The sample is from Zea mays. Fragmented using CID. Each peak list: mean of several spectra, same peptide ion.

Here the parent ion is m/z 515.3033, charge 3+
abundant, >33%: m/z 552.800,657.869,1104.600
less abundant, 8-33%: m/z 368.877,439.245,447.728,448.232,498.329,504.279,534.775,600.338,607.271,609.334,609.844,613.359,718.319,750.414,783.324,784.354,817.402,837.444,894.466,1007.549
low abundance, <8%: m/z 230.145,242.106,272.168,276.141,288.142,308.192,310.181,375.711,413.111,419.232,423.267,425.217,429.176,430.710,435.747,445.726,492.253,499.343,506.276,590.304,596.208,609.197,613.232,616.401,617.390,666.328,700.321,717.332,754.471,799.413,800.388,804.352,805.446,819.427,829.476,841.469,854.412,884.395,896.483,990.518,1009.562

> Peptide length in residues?
14 amino acid residues.

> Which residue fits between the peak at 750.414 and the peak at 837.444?
Difference 87.030, in line with serine (S) (residue mass 87.032).

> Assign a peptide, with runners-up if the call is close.
TKPLPLGSHDIIPR (very strong, 99%)

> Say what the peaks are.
[(552.800, "y10²⁺"), (1104.600, "y10"), (657.869, "y12²⁺"), (894.466, "y8"), (1007.549, "y9"), (613.359, "y5"), (504.279, "y9²⁺"), (498.329, "y4"), (837.444, "y7"), (750.414, "y6"), (439.245, "DIIP internal"), (607.271, "PLGSHD internal"), (600.338, "y11-H2O²⁺"), (375.711, "y6²⁺"), (990.518, "y9-NH3"), (819.427, "y7-H2O"), (419.232, "y7²⁺"), (492.253, "PLGSH internal"), (272.168, "y2"), (230.145, "b2"), (308.192, "PLP internal")]

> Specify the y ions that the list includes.
y2, y4, y5, y6, y7, y8, y9, y10 and y12.

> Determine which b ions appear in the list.
b2.